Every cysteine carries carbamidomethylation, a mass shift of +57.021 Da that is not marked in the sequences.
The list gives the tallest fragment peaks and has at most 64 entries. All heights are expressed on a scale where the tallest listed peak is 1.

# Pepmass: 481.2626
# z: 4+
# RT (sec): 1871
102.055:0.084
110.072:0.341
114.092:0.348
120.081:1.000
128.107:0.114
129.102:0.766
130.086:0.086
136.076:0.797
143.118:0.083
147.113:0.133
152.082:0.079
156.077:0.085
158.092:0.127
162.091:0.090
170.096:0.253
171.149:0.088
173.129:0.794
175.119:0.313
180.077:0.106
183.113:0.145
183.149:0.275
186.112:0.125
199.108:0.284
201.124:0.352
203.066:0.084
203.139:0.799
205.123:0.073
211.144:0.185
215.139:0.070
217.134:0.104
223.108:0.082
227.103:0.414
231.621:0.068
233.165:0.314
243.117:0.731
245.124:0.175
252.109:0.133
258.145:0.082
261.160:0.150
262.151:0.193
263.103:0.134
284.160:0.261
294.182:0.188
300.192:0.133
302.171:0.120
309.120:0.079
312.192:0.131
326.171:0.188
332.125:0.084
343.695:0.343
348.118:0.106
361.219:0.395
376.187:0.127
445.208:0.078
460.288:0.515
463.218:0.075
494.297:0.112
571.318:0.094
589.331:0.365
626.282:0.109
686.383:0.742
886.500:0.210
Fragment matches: imm E at 102.06; imm F at 120.08; imm Y at 136.08; y1-NH3 at 158.09; int TV-CO at 173.13; y1 at 175.12; int TV-H2O at 183.11; int PI-CO at 183.15; int PE-CO at 199.11; int TV at 201.12; int DS at 203.07; int PI at 211.14; int IT at 215.14; int PE at 227.10; a2 at 233.17; y2-NH3 at 245.12; b2 at 261.16; y2 at 262.15; int FD at 263.10; int TVT-H2O at 284.16; int PIT-H2O at 294.18; int VTV at 300.19; int TVT at 302.17; int PIT at 312.19; int VPE at 326.17; y6²⁺ at 343.70; y3 at 361.22; b3 at 376.19; b4-H2O at 445.21; y4 at 460.29; b4 at 463.22; y5-H2O at 571.32; y5 at 589.33; b5 at 626.28; y6 at 686.38; y8 at 886.50
Match: LFDSYPITVTVPEVVSR, 0.99
PTMs: none
Calculated mass: 1921.0197 Da
Precursor mass error: +0.8 ppm
Share of listed intensity explained: 66%
Bonds covered: 11 of 16
Protein match: Clusterin (CLU, Q29482)
Position in protein: 409-425
Neutral mass: 1921.021 Da

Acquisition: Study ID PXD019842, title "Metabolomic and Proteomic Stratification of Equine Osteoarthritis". Sample organism: Equus caballus. Sample conditions: material: synovial fluid; extract: ProteoMiner depleted. Protease used: trypsin. The instrument used was Q Exactive.